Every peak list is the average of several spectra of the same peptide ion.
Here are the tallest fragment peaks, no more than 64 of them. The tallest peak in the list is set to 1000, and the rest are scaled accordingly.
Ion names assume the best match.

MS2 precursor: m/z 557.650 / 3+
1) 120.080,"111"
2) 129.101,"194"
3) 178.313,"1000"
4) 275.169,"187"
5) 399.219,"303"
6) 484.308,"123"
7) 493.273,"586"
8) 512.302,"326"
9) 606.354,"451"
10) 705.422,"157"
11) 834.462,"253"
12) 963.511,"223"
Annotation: 275.169 = y2 | 493.273 = y4 | 606.354 = y5 | 705.422 = y6 | 834.462 = y7 | 963.511 = y8 | 399.219 = b4 | 512.302 = b5 | 129.101 = y1-H2O | 484.308 = a5 | 120.080 = F immonium
Proposed peptide: LGVEIPVEEVIFAQK, 99%
Modifications: none; Calculated monoisotopic mass: 1669.9291 Da; Share of listed intensity explained: 74%; From protein: Pyruvate kinase I (pykF, P0AD61); Protein positions: 247-261; Residues the ladder does not order: L1-E4, P6-V7, F12-A13, Q14-K15

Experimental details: Sample: Escherichia coli. The fragments were produced by HCD.